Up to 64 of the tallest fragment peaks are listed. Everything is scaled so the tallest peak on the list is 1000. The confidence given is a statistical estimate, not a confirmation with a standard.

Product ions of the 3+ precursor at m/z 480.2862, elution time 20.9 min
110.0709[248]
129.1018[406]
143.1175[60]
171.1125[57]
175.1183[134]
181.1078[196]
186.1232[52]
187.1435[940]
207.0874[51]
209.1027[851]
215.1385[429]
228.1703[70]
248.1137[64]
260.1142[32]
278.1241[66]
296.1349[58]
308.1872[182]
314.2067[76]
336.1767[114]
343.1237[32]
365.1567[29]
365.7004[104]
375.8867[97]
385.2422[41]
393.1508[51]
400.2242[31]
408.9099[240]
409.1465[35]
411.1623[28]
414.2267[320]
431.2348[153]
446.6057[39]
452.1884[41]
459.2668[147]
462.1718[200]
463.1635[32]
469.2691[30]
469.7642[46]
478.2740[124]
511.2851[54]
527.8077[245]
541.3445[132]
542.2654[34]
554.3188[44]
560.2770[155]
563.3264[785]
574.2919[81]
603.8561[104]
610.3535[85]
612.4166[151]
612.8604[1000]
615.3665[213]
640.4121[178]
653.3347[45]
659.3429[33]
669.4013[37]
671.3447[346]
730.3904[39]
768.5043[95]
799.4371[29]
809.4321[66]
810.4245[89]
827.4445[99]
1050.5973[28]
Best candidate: TLVAVKPDGVQRR
How sure: 0.99
Modified residues: none
Elemental formula: C62H111N21O18
Calculated mass: 1437.8416 Da
Precursor error: -3.3 ppm
Intensity explained: 57%
Bond coverage: 9 of 12
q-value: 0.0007
Source protein: Nucleoside diphosphate kinase, mitochondrial (NME4, O00746)
Species: Homo sapiens
Residues the ladder does not order: G9-R12
Ion assignments: internal VA-CO (143.1175) | internal VA (171.1125) | y1+ (175.1183) | a2+ (187.1435) | b2+ (215.1385) | internal VK (228.1703) | y5++ (308.1872) | b3+ (314.2067) | y6++ (365.7004) | y10+++ (375.8867) | b4+ (385.2422) | y11+++ (408.9099) | y7++ (414.2267) | y12+++ (446.6057) | y8-H2O++ (469.2691) | y8-NH3++ (469.7642) | y8++ (478.2740) | y9++ (527.8077) | y10-H2O++ (554.3188) | y10++ (563.3264) | y11-H2O++ (603.8561) | y11++ (612.8604) | y5+ (615.3665) | internal PDGVQR (653.3347) | y12++ (669.4013) | y6+ (730.3904) | y7-H2O+ (809.4321) | y7-NH3+ (810.4245) | y7+ (827.4445)

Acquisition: The sample was sourced from Homo sapiens. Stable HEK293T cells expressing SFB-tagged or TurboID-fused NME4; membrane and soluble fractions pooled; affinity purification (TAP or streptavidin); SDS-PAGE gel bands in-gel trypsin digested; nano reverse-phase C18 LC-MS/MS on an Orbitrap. Sample conditions: strain: HEK293T; material: cells; treatment: bait: NME4. Peptides were produced with trypsin as the protease. Setup: Q Exactive HF, HCD.